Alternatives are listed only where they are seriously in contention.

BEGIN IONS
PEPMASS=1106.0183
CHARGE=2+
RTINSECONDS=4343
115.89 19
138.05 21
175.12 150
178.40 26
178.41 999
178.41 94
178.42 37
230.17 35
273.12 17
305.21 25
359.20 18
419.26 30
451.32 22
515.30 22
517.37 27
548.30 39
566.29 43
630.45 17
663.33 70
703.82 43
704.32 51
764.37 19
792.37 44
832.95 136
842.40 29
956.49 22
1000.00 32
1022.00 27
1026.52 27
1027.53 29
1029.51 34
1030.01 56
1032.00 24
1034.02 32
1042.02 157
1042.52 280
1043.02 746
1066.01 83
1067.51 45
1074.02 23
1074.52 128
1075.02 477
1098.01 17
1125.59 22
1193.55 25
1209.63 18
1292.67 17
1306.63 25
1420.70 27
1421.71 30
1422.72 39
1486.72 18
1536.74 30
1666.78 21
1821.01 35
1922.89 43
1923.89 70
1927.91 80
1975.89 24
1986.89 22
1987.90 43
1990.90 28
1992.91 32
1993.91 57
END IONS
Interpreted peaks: [(175.12, "y1 +R"), (566.29, "y4 +YID"), (842.40, "y6 +FE"), (1026.52, "y8 +AI"), (1125.59, "y9 +V"), (419.26, "b1 +[TMTpro]-N"), (548.30, "b2 +E"), (663.33, "b3 +D"), (792.37, "b4 +E"), (273.12, "y2-NH3"), (764.37, "a4"), (1074.02, "precursor-CH4SO^2+"), (305.21, "whole tag"), (1027.53, "y8 isotope")]
Hits:
- [TMTpro]-NEDEM[Oxidation]M[Oxidation]VAIFEYIDR: 90%
Mods: a TMTpro tag on the N-terminus, oxidation on M5 and oxidation on M6; Theoretical neutral mass: 2210.0196 Da; Mass error: +1.1 ppm; Matched intensity: 11%; Bond coverage: 9 of 14; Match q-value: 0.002; Protein match: 5'-3' exoribonuclease 2 (XRN2, Q9H0D6); Position in protein: 73-87; Species: Homo sapiens; Measured neutral mass: 2210.022 Da; Residues the ladder does not order: A8-I9, F10-E11, Y12-D14

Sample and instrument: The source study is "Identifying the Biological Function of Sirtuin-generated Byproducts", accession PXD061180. organism=Homo sapiens. Sample details: strain: HCT116; material: cell lysate; extract: soluble fraction after 48-58 °C heat gradient; multiplexed treatments: water control, O-acetyl-ADP-ribose, ADP-ribose, nicotinamide, NAD, AMP (1 mM each). Proteins were cut into peptides with trypsin. Instrument used: Orbitrap Fusion Lumos. Fragmentation used: HCD.